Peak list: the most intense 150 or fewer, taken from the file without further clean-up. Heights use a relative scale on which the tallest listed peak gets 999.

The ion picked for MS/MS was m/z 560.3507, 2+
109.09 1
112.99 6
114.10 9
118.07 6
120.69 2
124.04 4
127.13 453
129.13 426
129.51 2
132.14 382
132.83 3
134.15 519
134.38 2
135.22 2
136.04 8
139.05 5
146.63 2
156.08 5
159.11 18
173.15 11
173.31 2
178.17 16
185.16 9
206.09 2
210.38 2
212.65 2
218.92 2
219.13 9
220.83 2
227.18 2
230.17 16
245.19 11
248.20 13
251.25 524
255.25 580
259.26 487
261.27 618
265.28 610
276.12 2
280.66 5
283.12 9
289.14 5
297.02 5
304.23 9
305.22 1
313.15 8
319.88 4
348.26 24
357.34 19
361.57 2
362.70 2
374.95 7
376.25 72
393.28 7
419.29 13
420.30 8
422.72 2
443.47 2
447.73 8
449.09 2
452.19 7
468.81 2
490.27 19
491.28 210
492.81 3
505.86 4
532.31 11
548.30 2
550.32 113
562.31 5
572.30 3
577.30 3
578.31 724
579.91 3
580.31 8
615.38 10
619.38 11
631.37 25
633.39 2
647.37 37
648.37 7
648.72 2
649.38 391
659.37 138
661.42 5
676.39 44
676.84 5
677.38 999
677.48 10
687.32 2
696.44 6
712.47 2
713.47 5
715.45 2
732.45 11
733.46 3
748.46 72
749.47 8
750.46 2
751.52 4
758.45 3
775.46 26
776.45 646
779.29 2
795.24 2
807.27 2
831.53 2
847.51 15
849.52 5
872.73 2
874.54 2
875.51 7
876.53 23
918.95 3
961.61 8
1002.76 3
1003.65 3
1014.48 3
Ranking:
1. [TMTpro]-ADSVVVLL (confidence 98%)
PTMs: a TMTpro tag on the N-terminus | Bond coverage: 6 of 7 | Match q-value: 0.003 | Observed mass: 1118.687 Da | Residues the ladder does not order: none
Identified fragments:
127.13: reporter ion
129.13: reporter ion
132.14: reporter ion
134.15: reporter ion
245.19: y2
348.26: a1
376.25: b1
491.28: b2
550.32: a3
578.31: b3
649.38: a4
659.37: b4-H2O
677.38: b4
758.45: b5-H2O
776.45: b5
875.51: b6

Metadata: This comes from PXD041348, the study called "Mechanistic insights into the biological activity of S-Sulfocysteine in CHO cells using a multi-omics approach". Organism of origin: Cricetulus griseus. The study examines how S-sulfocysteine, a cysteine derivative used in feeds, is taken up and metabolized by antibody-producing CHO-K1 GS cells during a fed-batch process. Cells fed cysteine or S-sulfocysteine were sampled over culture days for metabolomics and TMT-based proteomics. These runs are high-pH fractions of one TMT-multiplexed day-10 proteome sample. Sample conditions: run type: fraction series; strain: CHO-K1 GS; material: cells; extract: tryptic peptides, high pH reversed-phase fraction; fraction: fraction 2. The peptides result from digestion with trypsin. For these measurements the instrument was timsTOF Pro.